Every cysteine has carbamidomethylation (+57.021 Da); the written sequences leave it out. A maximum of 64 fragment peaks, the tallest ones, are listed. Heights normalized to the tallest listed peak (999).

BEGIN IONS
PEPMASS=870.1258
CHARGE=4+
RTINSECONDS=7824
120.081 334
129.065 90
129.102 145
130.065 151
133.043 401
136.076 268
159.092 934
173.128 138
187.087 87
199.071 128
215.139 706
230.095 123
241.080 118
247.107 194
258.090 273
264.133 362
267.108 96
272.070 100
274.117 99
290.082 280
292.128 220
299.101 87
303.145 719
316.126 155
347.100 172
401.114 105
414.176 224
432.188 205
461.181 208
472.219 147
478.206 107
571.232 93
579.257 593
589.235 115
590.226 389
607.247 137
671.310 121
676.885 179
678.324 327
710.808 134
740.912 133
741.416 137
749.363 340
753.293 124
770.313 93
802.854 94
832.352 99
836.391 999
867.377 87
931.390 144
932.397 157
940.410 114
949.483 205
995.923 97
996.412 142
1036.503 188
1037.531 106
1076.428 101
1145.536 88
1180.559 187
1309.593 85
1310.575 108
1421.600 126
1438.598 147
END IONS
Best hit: QYWEYQFQHQPSQEECEGSSLSAVFEHF, probability 99%
Monoisotopic mass: 3476.4680 Da; Mass error: +1.7 ppm; Matched intensity: 74%; Bonds covered: 17 of 27; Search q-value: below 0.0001; Source protein: Vitronectin (VTN, P04004); Residues: 278-305; Protein's organism: Homo sapiens; Observed mass: 3476.474 Da; Termini: one end was not made by the enzyme
Fragment assignments: y7 (836.391), imm. W (159.092), y2 (303.145), y4 (579.257), imm. C(cam) (133.043), b4-NH3 (590.226), a2 (264.133), y6 (749.363), imm. F (120.081), y5 (678.324), internal EC (290.082), imm. Y (136.076), y3-H2O (414.176), b2 (292.128), b3-NH3 (461.181), y3 (432.188), y8 (949.483), y9 (1036.503), y11 (1180.559), internal CEG (347.100), internal WE (316.126), b10 (1438.598), b14-H2O^2 (931.390), b15-NH3^2 (996.412), b4 (607.247), b10-H2O^2 (710.808), b10-NH3 (1421.600), b5-NH3 (753.293), b4-H2O (589.235), b14^2 (940.410), b9 (1310.575), b3 (478.206), b16-NH3^2 (1076.428), internal EC-H2O (272.070), b2-H2O (274.117), b15-H2O^2 (995.923), internal EH (267.108), b12-H2O^2 (802.854), b5 (770.313), internal PSQEE (571.232), b13-NH3^2 (867.377), y12 (1309.593)

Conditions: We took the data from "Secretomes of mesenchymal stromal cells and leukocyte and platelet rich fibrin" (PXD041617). The biological material was derived from Homo sapiens. Conditions of this sample: material: L-PRF conditioned medium; extract: conditioned medium, 3 kDa ultrafiltration. Digestion enzyme: trypsin. Instrument = LTQ Orbitrap Elite; fragmentation = HCD.